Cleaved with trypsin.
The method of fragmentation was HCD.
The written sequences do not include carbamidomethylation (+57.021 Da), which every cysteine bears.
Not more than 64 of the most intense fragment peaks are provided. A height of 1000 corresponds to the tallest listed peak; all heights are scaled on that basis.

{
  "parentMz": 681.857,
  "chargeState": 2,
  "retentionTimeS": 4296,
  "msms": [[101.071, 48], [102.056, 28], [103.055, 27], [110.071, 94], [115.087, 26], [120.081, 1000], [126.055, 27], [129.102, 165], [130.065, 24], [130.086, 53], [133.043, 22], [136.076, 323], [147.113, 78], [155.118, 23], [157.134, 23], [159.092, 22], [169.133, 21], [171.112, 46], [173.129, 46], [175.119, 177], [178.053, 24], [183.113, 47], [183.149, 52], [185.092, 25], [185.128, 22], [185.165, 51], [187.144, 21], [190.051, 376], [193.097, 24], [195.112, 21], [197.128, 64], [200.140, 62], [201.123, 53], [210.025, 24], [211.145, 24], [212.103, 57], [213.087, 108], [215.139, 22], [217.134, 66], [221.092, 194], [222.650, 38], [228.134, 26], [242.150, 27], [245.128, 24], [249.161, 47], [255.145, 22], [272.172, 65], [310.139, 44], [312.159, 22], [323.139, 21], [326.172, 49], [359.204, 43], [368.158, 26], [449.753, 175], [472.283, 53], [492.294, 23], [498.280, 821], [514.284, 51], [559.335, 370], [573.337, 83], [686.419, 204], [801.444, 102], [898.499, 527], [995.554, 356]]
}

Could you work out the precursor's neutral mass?
1361.699 Da, obtained as 2 × (m/z − 1.00728).

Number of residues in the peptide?
It contains 12 residues.

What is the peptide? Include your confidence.
1) YGFPPDLTLSPR (confidence 99%)

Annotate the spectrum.
y1 +R	175.119
y2 +P	272.172
y3 +S	359.204
y4 +L	472.283
y5 +T	573.337
y6 +L	686.419
y7 +D	801.444
y8 +P	898.499
y8²⁺	449.753
y9 +P	995.554
y9²⁺	498.280
b2 +YG	221.092
b3 +F	368.158
y2-NH3	255.145
a2	193.097
internal LS-CO	173.129
internal LS-H2O	183.113
internal SP	185.092
internal LT-CO	187.144
internal PP	195.112
internal LT-H2O	197.128
internal LS	201.123
internal PD	213.087
internal LT	215.139
internal FP-CO	217.134
internal FP	245.128
internal PPD	310.139
internal PDL	326.172
imm(F)	120.081
imm(Y)	136.076

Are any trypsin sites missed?
No.

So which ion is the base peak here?
The ion imm(F) gives the peak at m/z 120.081; it corresponds to the immonium ion of phenylalanine.

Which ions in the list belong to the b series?
b2 and b3.